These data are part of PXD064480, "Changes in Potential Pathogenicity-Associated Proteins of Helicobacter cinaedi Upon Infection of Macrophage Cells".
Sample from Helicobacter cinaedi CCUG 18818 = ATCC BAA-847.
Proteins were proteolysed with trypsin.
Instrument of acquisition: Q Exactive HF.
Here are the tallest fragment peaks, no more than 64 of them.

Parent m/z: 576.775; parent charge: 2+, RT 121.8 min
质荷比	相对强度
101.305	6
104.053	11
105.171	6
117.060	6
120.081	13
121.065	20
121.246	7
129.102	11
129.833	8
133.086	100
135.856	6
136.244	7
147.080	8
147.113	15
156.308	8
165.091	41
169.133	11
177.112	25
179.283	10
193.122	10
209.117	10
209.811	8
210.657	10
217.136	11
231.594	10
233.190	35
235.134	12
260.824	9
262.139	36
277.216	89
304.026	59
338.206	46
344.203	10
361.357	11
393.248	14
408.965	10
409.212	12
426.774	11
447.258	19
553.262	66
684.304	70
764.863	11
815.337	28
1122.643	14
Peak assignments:
684.30 → y6
553.26 → y5
338.21 → b3
262.14 → y2
815.34 → y7
147.11 → y1
120.08 → immonium F
409.21 → y3
104.05 → immonium M
129.10 → y1-H2O
Putative IDs:
1) [Gln->pyro-Glu]-QLLMMSGFDK (0.99)
PTMs: cyclisation to pyroglutamate on the N-terminus
Chemical formula: C51H81N11O15S2
Monoisotopic mass: 1151.5355 Da
Bond coverage: 6 of 9
Source protein: Aspartate--tRNA(Asp/Asn) ligase (aspS, A0AAI8MMG7)
Residues: 200-209
Precursor neutral mass: 1151.535 Da
Order not fixed by the main ion series: Q1-L3, S6-G7